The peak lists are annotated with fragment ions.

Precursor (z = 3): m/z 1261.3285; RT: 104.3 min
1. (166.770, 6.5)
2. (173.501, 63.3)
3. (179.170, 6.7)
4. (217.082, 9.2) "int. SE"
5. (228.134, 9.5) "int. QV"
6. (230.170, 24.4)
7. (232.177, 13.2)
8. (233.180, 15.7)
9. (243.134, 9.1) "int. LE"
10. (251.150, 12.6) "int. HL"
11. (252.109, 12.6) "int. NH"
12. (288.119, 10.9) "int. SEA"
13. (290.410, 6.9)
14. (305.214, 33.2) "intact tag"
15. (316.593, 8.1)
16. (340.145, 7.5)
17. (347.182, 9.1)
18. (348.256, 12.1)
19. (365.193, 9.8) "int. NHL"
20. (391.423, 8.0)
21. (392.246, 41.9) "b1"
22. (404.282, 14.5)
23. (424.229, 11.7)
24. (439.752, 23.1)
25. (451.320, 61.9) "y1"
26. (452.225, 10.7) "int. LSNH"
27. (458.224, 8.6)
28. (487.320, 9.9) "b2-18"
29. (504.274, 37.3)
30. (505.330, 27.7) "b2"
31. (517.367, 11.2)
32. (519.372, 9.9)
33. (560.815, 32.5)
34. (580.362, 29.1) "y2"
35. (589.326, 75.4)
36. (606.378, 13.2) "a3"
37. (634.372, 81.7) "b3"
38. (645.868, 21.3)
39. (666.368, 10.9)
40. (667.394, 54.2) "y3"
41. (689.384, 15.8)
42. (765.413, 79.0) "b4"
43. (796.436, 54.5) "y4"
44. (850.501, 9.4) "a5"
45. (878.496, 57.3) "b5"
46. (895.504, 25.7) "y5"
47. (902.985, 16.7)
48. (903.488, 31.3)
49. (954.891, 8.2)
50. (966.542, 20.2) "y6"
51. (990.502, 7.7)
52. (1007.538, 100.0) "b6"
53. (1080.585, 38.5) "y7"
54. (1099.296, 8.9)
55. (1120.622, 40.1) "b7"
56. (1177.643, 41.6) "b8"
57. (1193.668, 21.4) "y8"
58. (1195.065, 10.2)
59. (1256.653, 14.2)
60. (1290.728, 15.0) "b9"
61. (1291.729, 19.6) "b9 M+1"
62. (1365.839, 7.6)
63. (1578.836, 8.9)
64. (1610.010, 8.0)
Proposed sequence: (tmtpro)-SLEMLELGLSEAQVMMALSNHLNAVESEK(tmtpro), 0.99
Mods: a TMTpro tag on the N-terminus and a TMTpro tag on K29 | Matched intensity: 63% | Bond coverage: 17 of 28 | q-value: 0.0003 | Protein match: Kinesin light chain 1 (Klc1, P37285)

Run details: Origin (species): Rattus norvegicus. The sample: material: whole brain. The proteins were cleaved with trypsin. Peptides were fragmented with HCD and the spectra were recorded on Orbitrap Fusion.